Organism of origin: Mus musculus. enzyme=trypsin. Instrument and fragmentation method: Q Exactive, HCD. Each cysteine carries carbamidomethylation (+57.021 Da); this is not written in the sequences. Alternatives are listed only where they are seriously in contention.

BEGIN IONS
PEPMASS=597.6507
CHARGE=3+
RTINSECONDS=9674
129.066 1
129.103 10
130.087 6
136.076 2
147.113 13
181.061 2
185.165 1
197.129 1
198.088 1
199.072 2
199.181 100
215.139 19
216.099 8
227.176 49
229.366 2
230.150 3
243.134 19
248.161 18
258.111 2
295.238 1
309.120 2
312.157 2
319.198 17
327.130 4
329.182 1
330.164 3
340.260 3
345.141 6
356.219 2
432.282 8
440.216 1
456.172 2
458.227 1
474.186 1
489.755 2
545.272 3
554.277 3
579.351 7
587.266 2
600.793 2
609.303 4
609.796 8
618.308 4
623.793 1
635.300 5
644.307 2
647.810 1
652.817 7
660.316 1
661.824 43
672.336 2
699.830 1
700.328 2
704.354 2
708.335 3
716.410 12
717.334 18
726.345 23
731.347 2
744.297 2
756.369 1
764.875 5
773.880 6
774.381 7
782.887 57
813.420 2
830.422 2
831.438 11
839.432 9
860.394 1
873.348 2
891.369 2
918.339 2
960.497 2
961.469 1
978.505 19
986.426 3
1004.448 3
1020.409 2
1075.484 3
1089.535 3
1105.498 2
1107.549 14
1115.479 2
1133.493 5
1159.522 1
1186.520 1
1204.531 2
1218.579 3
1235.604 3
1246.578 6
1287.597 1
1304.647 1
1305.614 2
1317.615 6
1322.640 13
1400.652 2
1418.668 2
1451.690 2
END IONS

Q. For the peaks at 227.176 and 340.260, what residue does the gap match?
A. They sit 113.084 apart, and that matches leucine or isoleucine (L/I) (residue mass 113.084).

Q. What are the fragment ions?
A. 147.113 = y1; 248.161 = y2; 319.198 = y3; 432.282 = y4; 579.351 = y5; 716.410 = y6; 831.438 = y7; 978.505 = y8; 489.755 = y8++; 1107.549 = y9; 554.277 = y9++; 1235.604 = y10; 618.308 = y10++; 1322.640 = y11; 661.824 = y11++; 1451.690 = y12; 726.345 = y12++; 782.887 = y13++; 839.432 = y14++; 227.176 = b2; 340.260 = b3; 960.497 = b8; 129.103 = y1-H2O; 130.087 = y1-NH3; 230.150 = y2-H2O; 1089.535 = y9-H2O; 545.272 = y9-H2O++; 1218.579 = y10-NH3; 609.303 = y10-H2O++; 609.796 = y10-NH3++; 1305.614 = y11-NH3; 652.817 = y11-H2O++; 717.334 = y12-H2O++; 773.880 = y13-H2O++; 774.381 = y13-NH3++; 830.422 = y14-H2O++; 199.181 = a2; 198.088 = internal-SQ-H2O; 215.139 = internal-LE-CO; 216.099 = internal-SQ; 243.134 = internal-LE; 258.111 = internal-QE; 312.157 = internal-LES-H2O; 327.130 = internal-ESQ-H2O; 330.164 = internal-LES; 345.141 = internal-ESQ; 356.219 = internal-LLE; 458.227 = internal-LESQ; 474.186 = internal-ESQE

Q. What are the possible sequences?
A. LLLESQEFDHFLATK (almost certain)

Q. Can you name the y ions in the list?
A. y1, y2, y3, y4, y5, y6, y7, y8, y9, y10, y11, y12, y13 and y14.

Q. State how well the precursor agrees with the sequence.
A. The computed m/z is 597.6490; the error is therefore +2.9 ppm.

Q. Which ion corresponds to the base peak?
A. m/z 199.181 = a2; the first 2 residues (LL), charge 1+, minus CO.